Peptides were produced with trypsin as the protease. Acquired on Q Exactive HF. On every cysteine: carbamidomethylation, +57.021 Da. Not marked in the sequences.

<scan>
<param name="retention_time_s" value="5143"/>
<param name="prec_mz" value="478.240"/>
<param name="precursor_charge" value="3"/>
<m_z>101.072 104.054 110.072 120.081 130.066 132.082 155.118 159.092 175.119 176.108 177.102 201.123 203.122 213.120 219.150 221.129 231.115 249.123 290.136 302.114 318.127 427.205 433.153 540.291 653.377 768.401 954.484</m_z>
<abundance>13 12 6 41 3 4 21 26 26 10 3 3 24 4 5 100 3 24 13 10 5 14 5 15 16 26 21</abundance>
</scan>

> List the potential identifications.
TFVMWDIIHDR 85% or TFVMWDLIHDR 10%
Leucine and isoleucine cannot be told apart here.

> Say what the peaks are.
[(104.054, "immonium M"), (110.072, "immonium H"), (120.081, "immonium F"), (159.092, "immonium W"), (175.119, "y1"), (221.129, "a2"), (231.115, "b2-H2O"), (249.123, "b2"), (302.114, "internal WD"), (318.127, "internal MW"), (427.205, "y3"), (433.153, "internal MWD"), (540.291, "y4"), (653.377, "y5"), (768.401, "y6"), (954.484, "y7")]

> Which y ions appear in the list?
y1, y3, y4, y5, y6 and y7.

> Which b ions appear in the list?
b2.

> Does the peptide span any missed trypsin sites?
Count: 0.

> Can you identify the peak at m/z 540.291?
m/z 540.291 is assigned as y4, that is, the last 4 residues (IHDR), charge 1+.